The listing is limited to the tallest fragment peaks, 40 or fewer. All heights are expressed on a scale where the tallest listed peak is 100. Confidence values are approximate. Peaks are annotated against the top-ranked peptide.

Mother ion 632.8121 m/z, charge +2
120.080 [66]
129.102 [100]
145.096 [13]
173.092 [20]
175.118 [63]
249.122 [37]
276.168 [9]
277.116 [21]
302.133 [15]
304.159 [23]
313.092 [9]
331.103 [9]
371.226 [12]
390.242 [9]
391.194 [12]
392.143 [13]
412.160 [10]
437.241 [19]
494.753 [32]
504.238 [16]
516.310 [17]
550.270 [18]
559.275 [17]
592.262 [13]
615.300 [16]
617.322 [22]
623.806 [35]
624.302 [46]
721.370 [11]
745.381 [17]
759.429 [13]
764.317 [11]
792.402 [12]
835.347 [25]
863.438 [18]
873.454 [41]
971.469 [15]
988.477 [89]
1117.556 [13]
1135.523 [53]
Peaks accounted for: y1 +R (175.118); y4 +EIV (516.310); y6 +KD (759.429); y7(2+) +N (437.241); y8(2+) +D (494.753); y9(2+) +E (559.275); b2 +FE (277.116); b3 +D (392.143); y8-17 (971.469); y9-18(2+) (550.270); a2 (249.122); precursor-18(2+) (623.806); precursor-17(2+) (624.302); immonium F (120.080)
Hits:
  FEDNKDEIVR, confident, 99%
Formula: C54H85N15O20 | Calculated mass: 1263.6095 Da | Mass error: +0.1 ppm | Intensity explained: 41% | Bond coverage: 6 of 9 | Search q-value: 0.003 | Source protein: Ubiquitin conjugation factor E4 ufd-2 (ufd-2, Q09349) | Protein positions: 223-232 | Protein's organism: Caenorhabditis elegans | Order not shown by the fragments: K5-D6, E7-V9

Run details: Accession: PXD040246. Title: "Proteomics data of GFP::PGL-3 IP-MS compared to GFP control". The sample derives from Caenorhabditis elegans. Recorded for this sample: material: embryos; treatment: heat stress (26 °C); extract: GFP-Trap immunoprecipitation. The proteins were cleaved with trypsin. Instrument used: Orbitrap Exploris 480. Fragmentation used: HCD.